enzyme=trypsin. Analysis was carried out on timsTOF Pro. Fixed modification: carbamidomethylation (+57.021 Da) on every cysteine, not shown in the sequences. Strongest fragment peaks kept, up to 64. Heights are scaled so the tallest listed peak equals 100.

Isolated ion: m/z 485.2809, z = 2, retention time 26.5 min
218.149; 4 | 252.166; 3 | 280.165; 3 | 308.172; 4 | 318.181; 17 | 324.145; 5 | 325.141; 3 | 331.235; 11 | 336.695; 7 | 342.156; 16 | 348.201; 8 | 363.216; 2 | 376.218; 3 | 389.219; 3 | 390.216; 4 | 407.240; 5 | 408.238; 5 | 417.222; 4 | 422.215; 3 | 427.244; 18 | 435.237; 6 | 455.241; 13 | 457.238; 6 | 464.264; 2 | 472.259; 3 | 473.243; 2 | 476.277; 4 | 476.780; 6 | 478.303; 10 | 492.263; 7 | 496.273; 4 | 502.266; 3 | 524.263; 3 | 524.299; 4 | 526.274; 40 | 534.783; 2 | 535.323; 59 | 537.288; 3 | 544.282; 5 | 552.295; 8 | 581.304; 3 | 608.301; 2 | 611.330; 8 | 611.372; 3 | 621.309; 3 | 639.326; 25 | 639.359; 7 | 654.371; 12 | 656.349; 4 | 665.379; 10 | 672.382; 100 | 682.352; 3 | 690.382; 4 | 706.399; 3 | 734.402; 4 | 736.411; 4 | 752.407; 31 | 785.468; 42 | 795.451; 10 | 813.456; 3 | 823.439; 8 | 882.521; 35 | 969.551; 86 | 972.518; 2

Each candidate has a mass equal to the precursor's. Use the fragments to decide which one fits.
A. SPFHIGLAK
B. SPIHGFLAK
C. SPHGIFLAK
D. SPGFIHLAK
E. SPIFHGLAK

SPIHGFLAK, listed as B. b and y ion matches: 7 for A, 13 for B, 9 for C, 8 for D and 9 for E.

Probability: 99%
Interpreted peaks: 218.149 is y2, 280.165 is b3-H2O, 308.172 is internal IHG, 318.181 is internal GFL, 331.235 is y3, 336.695 is y6++, 342.156 is internal HGF, 348.201 is internal PIH, 389.219 is internal GFLA, 407.240 is a4, 417.222 is b4-H2O, 435.237 is b4, 455.241 is internal IHGF, 464.264 is a5, 476.277 is p-H2O++, 478.303 is y4, 492.263 is b5, 535.323 is y5, 552.295 is internal PIHGF, 611.330 is a6, 621.309 is b6-H2O, 639.326 is b6, 665.379 is internal PIHGFL, 672.382 is y6, 734.402 is b7-H2O, 752.407 is b7, 785.468 is y7, 795.451 is a8, 823.439 is b8, 882.521 is y8, 969.551 is p